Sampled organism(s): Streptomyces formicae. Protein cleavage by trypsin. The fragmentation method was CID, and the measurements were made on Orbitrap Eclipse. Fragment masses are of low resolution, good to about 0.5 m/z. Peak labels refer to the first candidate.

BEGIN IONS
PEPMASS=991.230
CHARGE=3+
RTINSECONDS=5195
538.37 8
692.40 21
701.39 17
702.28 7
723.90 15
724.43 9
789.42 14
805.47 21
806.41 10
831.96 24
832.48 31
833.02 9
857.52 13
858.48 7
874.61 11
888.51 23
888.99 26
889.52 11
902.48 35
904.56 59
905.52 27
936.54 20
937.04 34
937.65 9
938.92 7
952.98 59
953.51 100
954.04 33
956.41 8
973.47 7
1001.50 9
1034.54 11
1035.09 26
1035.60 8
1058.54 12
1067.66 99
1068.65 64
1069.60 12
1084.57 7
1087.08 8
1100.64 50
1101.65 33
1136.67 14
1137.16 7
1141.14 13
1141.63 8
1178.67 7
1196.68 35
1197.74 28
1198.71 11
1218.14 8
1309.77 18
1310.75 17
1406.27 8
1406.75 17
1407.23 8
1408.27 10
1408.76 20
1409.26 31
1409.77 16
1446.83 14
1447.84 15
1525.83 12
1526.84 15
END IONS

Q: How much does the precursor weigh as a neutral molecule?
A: 2970.668 Da = 3 × (m/z − 1.00728).

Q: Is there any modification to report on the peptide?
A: Yes. Modification list: a TMTpro tag on the N-terminus and a TMTpro tag on K23.

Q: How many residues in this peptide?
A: Residues: 23.

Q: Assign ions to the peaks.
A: y(2) +SK(tmtpro) (538.37) | y(3) +Y (701.39) | y(5) +GV (857.52) | y(7) +PL (1067.66) | y(8) +E (1196.68) | y(9) +L (1309.77) | y(10) +H (1446.83) | y(10)^2+ (723.90) | y(15)^2+ (936.54) | y(17)^2+ +PV (1034.54) | y(18)^2+ +V (1084.57) | y(19)^2+ +I (1141.14) | b(4) (692.40) | b(5) +I (805.47) | b(6) +V (904.56) | b(8) +PV (1100.64) | b(13) (1525.83) | b(14)^2+ +H (831.96) | b(15)^2+ +L (888.99) | b(16)^2+ +E (953.51) | b(18)^2+ +PL (1058.54) | b(19)^2+ +G (1087.08) | b(21)^2+ +VY (1218.14) | y(8)-H2O (1178.67) | b(12)-H2O (1408.76) | b(7) or b(17)^2+ (1001.50) | y(3) isotope (702.28) | b(5) isotope (806.41) | y(5) isotope (858.48) | b(6) isotope (905.52) | y(7) isotope (1068.65) | b(8) isotope (1101.65) | y(9) isotope (1310.75) | y(10) isotope (1447.84)

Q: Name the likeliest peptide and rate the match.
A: (tmtpro)-NGTDIVPVPGATVHLEPLGVYSK(tmtpro)
Probability: 0.99